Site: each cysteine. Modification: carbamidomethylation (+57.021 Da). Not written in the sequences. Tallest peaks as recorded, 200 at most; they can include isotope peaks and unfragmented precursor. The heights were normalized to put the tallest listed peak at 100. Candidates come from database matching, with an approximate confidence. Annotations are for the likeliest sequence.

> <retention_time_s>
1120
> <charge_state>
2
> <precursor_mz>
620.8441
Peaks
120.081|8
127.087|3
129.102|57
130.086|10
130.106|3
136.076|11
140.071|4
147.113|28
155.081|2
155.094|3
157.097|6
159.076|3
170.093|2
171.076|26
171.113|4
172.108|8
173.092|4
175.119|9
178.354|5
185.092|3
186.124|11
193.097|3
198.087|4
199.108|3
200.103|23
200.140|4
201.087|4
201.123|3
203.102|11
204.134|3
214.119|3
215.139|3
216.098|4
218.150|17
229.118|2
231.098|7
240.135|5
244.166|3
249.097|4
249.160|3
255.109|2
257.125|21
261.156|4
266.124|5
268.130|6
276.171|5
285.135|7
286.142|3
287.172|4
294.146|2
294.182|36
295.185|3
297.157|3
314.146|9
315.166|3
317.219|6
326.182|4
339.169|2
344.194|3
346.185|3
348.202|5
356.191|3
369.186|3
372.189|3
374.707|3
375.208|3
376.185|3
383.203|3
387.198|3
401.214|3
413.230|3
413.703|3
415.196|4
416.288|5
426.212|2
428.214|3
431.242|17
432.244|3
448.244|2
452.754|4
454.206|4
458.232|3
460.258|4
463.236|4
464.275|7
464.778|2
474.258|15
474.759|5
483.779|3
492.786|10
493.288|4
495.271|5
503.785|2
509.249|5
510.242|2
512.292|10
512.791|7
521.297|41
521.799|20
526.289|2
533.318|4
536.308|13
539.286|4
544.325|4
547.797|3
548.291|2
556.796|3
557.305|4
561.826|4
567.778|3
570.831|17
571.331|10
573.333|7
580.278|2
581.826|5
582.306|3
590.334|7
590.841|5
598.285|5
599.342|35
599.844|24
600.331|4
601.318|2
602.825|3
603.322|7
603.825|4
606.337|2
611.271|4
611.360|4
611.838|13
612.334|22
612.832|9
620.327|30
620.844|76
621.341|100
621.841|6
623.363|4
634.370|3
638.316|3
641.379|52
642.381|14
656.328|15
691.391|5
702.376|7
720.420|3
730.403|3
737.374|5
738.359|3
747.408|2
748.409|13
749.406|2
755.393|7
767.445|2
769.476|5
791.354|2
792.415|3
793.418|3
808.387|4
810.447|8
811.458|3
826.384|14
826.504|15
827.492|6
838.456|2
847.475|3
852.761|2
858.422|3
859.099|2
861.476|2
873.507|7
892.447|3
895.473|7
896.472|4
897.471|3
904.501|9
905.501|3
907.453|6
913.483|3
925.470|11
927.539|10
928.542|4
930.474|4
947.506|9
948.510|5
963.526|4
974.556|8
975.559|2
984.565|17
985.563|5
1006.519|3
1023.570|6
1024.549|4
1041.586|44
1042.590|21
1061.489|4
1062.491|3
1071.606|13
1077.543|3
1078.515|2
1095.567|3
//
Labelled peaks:
- y1 +K, 147.113
- y2 +F, 294.182
- y3 +H, 431.242
- y4 +L, 544.325
- y5 +P, 641.379
- y6 +K, 769.476
- y8 +TG, 927.539
- y8^2, 464.275
- y9 +G, 984.565
- y9^2, 492.786
- y10 +G, 1041.586
- y10^2, 521.297
- y11^2 +V, 570.831
- b2 +[Carbamyl]-GV, 200.103
- b3 +G, 257.125
- b4 +G, 314.146
- b5 +T, 415.196
- b9, 810.447
- b10 +H, 947.506
- b10^2, 474.258
- b11^2 +F, 547.797
- y1-H2O, 129.102
- y1-NH3, 130.086
- y2-H2O, 276.171
- y3-H2O, 413.230
- y9-H2O^2, 483.779
- y10-H2O, 1023.570
- y10-H2O^2, 512.292
- y11-H2O^2, 561.826
- b6-H2O, 454.206
- b7-H2O, 582.306
- b9-NH3, 793.418
- b10-NH3, 930.474
- b11-NH3, 1077.543
- a2, 172.108
- a5, 387.198
- p-H2O^2, 611.838
- p-NH3^2, 612.334
- p^2, 620.844
- int VG, 157.097
- int GT, 159.076
- int GK, 186.124
- int GGT-H2O, 198.087
- int VGG, 214.119
- int GGT, 216.098
- int HF, 285.135
- int TGK, 287.172
- int VGGT, 315.166
- int GTGK, 344.194
- int PLH, 348.202
- int PLHF, 495.271
- immonium F, 120.081
- y1-H2O M+1, 130.106
- int HF M+1, 286.142
- y2 M+1, 295.185
- y3 M+1, 432.244
- y8^2 M+1, 464.778
- b10^2 M+1, 474.759
- y9^2 M+1, 493.288
- y10-H2O^2 M+1, 512.791
- y10^2 M+1, 521.799
- y11^2 M+1, 571.331
- p-NH3^2 M+1, 612.832
- p^2 M+1, 621.341
- p^2 M+2, 621.841
- y5 M+1, 642.381
- y8 M+1, 928.542
- b10 M+1, 948.510
- y9 M+1, 985.563
- y10 M+1, 1042.590
Suggested sequence: [Carbamyl]-GVGGTGKPLHFK 90%
Molecular formula: C56H89N17O15; Precursor error: +1.0 ppm; Explained intensity: 57%; Cleavages seen: 11 of 11; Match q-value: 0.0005; Protein: Peptidyl-prolyl cis-trans isomerase CYP18-3 (CYP18-3, P34790); Protein positions: 45-56; Protein's organism: Arabidopsis thaliana

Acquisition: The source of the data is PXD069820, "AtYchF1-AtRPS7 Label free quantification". Species: Arabidopsis thaliana. The proteins had been digested by trypsin. The measurements used Orbitrap Fusion Lumos as the mass spectrometer and HCD for fragmentation.